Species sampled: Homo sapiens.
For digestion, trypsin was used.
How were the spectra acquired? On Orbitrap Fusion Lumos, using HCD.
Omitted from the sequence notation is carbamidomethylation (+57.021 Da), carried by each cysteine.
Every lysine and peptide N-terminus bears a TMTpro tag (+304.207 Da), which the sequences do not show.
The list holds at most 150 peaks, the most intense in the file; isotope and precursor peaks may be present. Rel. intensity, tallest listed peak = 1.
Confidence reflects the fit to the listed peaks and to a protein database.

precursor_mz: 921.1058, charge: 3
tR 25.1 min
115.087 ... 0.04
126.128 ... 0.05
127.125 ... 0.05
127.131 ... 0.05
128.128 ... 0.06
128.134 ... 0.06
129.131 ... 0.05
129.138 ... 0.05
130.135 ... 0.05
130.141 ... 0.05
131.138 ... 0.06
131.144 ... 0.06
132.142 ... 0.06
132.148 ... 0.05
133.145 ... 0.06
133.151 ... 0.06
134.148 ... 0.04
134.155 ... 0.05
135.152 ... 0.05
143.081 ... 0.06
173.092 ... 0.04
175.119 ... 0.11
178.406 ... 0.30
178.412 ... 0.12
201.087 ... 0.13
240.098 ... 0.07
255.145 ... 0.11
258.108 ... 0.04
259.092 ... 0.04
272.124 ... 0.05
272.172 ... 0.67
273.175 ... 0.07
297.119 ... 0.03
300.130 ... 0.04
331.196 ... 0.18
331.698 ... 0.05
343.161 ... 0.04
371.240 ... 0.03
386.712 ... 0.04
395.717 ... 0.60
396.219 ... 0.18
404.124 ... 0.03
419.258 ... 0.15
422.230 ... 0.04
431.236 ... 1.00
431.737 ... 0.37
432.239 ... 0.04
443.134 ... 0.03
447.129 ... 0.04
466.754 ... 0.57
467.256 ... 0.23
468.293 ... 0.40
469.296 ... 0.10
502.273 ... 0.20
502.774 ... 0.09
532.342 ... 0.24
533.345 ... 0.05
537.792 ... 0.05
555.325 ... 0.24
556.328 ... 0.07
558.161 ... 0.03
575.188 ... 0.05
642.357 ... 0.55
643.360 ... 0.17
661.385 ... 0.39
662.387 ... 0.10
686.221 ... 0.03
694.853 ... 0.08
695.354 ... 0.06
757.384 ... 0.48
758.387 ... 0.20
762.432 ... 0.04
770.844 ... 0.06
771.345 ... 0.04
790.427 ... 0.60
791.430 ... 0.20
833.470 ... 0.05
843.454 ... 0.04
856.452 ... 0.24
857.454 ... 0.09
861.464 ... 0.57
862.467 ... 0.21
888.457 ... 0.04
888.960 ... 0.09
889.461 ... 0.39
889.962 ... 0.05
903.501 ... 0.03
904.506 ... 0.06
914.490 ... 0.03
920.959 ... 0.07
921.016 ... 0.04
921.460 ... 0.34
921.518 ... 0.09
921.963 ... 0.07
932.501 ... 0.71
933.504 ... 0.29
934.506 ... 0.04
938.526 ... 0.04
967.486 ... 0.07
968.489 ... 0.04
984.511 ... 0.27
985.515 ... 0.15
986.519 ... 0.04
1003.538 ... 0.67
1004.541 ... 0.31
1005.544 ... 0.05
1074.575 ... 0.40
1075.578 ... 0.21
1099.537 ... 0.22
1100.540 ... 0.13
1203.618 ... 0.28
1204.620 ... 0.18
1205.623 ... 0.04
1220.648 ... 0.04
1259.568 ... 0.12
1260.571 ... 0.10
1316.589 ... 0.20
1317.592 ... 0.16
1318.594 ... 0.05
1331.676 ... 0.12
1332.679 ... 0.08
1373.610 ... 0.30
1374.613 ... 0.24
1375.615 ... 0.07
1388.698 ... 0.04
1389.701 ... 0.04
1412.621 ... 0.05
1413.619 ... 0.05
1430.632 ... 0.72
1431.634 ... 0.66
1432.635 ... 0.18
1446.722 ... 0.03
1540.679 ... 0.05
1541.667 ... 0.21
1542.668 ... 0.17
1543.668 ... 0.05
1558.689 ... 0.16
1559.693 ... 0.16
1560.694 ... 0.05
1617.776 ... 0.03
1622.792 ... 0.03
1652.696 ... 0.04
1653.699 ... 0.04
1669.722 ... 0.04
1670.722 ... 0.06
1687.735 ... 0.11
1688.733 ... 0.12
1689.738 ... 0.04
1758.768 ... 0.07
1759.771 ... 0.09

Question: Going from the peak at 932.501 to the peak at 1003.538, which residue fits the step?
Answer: Peak-to-peak difference 71.037; matches alanine (A), residue mass 71.037.

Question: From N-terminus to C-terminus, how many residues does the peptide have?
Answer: Its length is 24 residues.

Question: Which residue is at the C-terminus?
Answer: Arginine, i.e. R.

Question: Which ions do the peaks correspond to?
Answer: 175.119 [y1], 272.172 [y2], 371.240 [y3], 468.293 [y4], 555.325 [y5], 642.357 [y6], 757.384 [y7], 856.452 [y8], 984.511 [y9], 1099.537 [y10], 1259.568 [y11], 1316.589 [y12], 1373.610 [y13], 1430.632 [y14], 1558.689 [y15], 1687.735 [y16], 1758.768 [y17], 419.258 [b1], 532.342 [b2], 661.385 [b3], 790.427 [b4], 861.464 [b5], 932.501 [b6], 1003.538 [b7], 1074.575 [b8], 1203.618 [b9], 1331.676 [b10], 1388.698 [b11], 255.145 [y2-NH3], 967.486 [y9-NH3], 1412.621 [y14-H2O], 1540.679 [y15-H2O], 1541.667 [y15-NH3], 770.844 [y15-H2O²⁺], 1669.722 [y16-H2O], 1670.722 [y16-NH3], 843.454 [b5-H2O], 914.490 [b6-H2O], 762.432 [a4], 833.470 [a5], 904.506 [a6], 115.087 [internal AA-CO], 143.081 [internal AA], 173.092 [internal EA-CO], 201.087 [internal EA], 240.098 [internal EQ-H2O], 258.108 [internal EQ], 259.092 [internal EE], 272.124 [internal EAA], 300.130 [internal QGGG], 343.161 [internal DQV], 404.124 [internal CDQ], 126.128 [reporter ion], 127.125 [reporter ion], 127.131 [reporter ion], 128.128 [reporter ion], 128.134 [reporter ion], 129.131 [reporter ion], 129.138 [reporter ion], 130.135 [reporter ion], 130.141 [reporter ion], 131.138 [reporter ion], 131.144 [reporter ion], 132.142 [reporter ion], 132.148 [reporter ion], 133.145 [reporter ion], 133.151 [reporter ion], 134.148 [reporter ion], 134.155 [reporter ion], 135.152 [reporter ion], 273.175 [y2 iso1], 469.296 [y4 iso1], 533.345 [b2 iso1], 556.328 [y5 iso1], 643.360 [y6 iso1], 662.387 [b3 iso1], 758.387 [y7 iso1], 771.345 [y15-H2O²⁺ iso1], 791.430 [b4 iso1], 857.454 [y8 iso1], 862.467 [b5 iso1], 933.504 [b6 iso1], 934.506 [b6 iso2], 968.489 [y9-NH3 iso1], 985.515 [y9 iso1], 986.519 [y9 iso2], 1004.541 [b7 iso1], 1005.544 [b7 iso2], 1075.578 [b8 iso1], 1100.540 [y10 iso1], 1204.620 [b9 iso1], 1205.623 [b9 iso2], 1260.571 [y11 iso1], 1317.592 [y12 iso1], 1318.594 [y12 iso2], 1332.679 [b10 iso1], 1374.613 [y13 iso1], 1375.615 [y13 iso2], 1389.701 [b11 iso1], 1413.619 [y14-H2O iso1], 1431.634 [y14 iso1], 1432.635 [y14 iso2], 1542.668 [y15-NH3 iso1], 1543.668 [y15-NH3 iso2], 1559.693 [y15 iso1], 1560.694 [y15 iso2], 1688.733 [y16 iso1], 1689.738 [y16 iso2], 1759.771 [y17 iso1]

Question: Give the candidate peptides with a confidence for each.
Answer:
- NLEEAAAAEQGGGCDQVDSSPVPR, 0.99

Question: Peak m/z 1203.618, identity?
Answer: The ion observed at m/z 1203.618 is b9. It represents the first 9 residues (NLEEAAAAE), charge 1+.

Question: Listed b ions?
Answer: b1, b2, b3, b4, b5, b6, b7, b8, b9, b10 and b11.

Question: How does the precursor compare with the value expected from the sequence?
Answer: The error is +0.4 ppm relative to the theoretical m/z of 921.1055.

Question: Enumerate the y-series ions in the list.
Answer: y1, y2, y3, y4, y5, y6, y7, y8, y9, y10, y11, y12, y13, y14, y15, y16 and y17.